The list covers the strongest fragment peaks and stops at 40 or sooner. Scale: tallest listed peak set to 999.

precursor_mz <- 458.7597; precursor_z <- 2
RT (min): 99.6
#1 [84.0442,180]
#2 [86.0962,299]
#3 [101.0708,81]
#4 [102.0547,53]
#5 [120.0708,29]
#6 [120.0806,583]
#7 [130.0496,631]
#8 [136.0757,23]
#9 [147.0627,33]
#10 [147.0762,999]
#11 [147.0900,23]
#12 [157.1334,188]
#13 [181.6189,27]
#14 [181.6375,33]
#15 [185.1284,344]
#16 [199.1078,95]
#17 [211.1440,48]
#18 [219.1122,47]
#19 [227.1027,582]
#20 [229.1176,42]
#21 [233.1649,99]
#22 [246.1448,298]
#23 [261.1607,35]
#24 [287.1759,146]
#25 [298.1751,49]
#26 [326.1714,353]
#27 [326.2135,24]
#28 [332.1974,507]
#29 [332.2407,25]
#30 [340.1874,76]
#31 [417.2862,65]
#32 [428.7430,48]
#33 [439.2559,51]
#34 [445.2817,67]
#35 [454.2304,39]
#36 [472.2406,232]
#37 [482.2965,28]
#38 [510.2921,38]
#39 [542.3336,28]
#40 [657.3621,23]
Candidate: FIALPENL
Estimated probability: 95%
Modifications: none; Formula: C44H69N9O12; Calculated mass: 915.5066 Da; Error: -1.9 ppm; Measured neutral mass: 915.505 Da; Cleavage: one end was not made by the enzyme; Order taken from the database: F1-I2, N7-L8
Fragment assignments:
84.0442 imm. E-H2O
86.0962 imm. L/I
102.0547 imm. E
120.0806 imm. F
229.1176 y2-NH3
233.1649 a2
246.1448 y2
261.1607 b2
332.1974 b3
340.1874 internal-LPE
417.2862 a4
445.2817 b4
454.2304 y4-H2O
472.2406 y4
542.3336 b5

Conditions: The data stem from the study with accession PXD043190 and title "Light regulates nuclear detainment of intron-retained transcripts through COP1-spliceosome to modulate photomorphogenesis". The sample comes from Arabidopsis thaliana. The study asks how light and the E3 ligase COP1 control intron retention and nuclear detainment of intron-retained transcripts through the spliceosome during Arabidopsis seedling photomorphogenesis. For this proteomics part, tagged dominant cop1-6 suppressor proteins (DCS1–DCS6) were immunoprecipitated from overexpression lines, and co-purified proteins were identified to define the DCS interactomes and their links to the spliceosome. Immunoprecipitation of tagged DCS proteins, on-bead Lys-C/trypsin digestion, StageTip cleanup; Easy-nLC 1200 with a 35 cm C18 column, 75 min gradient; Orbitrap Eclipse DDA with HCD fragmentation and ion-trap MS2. Sample details: genotype: DCS2 overexpression (YFP tag); treatment: immunoprecipitation bait DCS2 (YFP tag). Cleaved with trypsin. Fragmentation by HCD.